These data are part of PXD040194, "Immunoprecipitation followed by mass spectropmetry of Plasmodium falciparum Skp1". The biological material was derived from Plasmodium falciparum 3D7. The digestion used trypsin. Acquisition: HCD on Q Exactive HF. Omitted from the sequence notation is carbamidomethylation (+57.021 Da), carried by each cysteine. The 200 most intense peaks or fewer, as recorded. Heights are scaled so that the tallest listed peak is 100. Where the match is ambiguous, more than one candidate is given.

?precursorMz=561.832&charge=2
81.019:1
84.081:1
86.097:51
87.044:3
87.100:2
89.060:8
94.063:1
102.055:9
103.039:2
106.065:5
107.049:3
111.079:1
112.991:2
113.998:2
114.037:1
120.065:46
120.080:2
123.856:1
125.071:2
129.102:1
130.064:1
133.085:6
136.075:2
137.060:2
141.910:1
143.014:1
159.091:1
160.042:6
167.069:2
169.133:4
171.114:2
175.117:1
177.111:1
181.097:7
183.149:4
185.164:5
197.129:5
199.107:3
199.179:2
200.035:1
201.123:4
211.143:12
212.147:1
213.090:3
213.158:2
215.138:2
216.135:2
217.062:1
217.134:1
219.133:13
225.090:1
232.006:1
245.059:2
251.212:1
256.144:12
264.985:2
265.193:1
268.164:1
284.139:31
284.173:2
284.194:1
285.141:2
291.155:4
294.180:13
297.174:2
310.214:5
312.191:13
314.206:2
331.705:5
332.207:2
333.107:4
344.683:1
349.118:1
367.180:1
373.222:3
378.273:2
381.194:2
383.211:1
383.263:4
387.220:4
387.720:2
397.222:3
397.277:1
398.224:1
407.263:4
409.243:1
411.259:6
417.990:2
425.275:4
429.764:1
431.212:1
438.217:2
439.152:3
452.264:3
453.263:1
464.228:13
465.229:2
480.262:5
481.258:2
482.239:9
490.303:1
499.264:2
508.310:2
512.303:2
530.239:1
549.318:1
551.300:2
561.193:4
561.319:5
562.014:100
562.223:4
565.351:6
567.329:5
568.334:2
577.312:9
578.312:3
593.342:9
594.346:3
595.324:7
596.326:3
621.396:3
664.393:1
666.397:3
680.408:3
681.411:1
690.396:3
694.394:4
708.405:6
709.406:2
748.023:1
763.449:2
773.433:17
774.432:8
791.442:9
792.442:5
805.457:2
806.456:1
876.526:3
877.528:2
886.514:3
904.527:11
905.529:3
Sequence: LPVPWPTLVT
Confidence: firm
Modified residues: none
Formula: C56H87N11O13
Calculated mass: 1121.6485 Da
Intensity explained: 45%
Cleavages seen: 8 of 9
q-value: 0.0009
Protein: Green fluorescent protein (GFP, P42212)
Protein's organism: Aequorea victoria
Assigned peaks: 86.10 is Imm-L/I; 87.10 is Imm-L/I iso1; 102.06 is y1-H2O; 120.07 is y1; 159.09 is Imm-W; 183.15 is a2; 201.12 is y2-H2O; 211.14 is b2; 212.15 is b2 iso1; 219.13 is y2; 294.18 is internal PVP; 310.21 is b3; 312.19 is internal PTL; 314.21 is y3-H2O; 381.19 is internal PWP; 407.26 is b4; 411.26 is internal PTLV; 480.26 is internal PVPW; 482.24 is internal PWPT; 512.30 is y5-H2O; 565.35 is a5; 577.31 is internal PVPWP; 578.31 is internal PVPWP iso1; 593.34 is b5; 594.35 is b5 iso1; 595.32 is internal PWPTL; 596.33 is internal PWPTL iso1; 690.40 is b6; 694.39 is internal PWPTLV; 763.45 is a7; 773.43 is b7-H2O; 774.43 is b7-H2O iso1; 791.44 is b7; 792.44 is b7 iso1; 876.53 is a8; 877.53 is a8 iso1; 886.51 is b8-H2O; 904.53 is b8; 905.53 is b8 iso1